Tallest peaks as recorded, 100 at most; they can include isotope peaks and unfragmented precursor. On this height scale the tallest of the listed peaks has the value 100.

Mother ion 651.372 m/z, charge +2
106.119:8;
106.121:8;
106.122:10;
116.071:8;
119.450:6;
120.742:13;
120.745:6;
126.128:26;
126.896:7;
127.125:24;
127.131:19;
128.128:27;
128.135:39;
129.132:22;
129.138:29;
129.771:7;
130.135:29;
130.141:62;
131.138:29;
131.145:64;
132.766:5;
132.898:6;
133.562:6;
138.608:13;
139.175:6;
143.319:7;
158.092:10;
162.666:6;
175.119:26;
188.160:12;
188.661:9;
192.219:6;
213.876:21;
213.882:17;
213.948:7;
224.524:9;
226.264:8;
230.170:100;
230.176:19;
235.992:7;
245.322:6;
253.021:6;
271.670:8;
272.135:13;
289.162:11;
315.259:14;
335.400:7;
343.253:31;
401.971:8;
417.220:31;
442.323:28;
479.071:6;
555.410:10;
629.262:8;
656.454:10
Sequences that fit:
* (tmt)-IVITNDQNR | 0.99
Monoisotopic mass: 1300.7302 Da; Intensity explained: 71%; Observed mass: 1300.729 Da; Residues the ladder does not order: N5-D6
Marked peaks:
cleaved tag	230.170
reporter ion	131.145
reporter ion	130.141
reporter ion	128.135
y3	417.220
b1	343.253
reporter ion	130.135
reporter ion	129.138
reporter ion	131.138
b2	442.323
reporter ion	128.128
y1	175.119
reporter ion	126.128
reporter ion	127.125
reporter ion	129.132
reporter ion	127.131
a1	315.259
y2-17	272.135
y2	289.162
b4	656.454
y1-17	158.092
b3	555.410
y5-17	629.262

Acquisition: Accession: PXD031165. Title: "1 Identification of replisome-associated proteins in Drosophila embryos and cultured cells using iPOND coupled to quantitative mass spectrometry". The sample was sourced from Drosophila melanogaster. Proteins were proteolysed with trypsin. Fragmentation = HCD.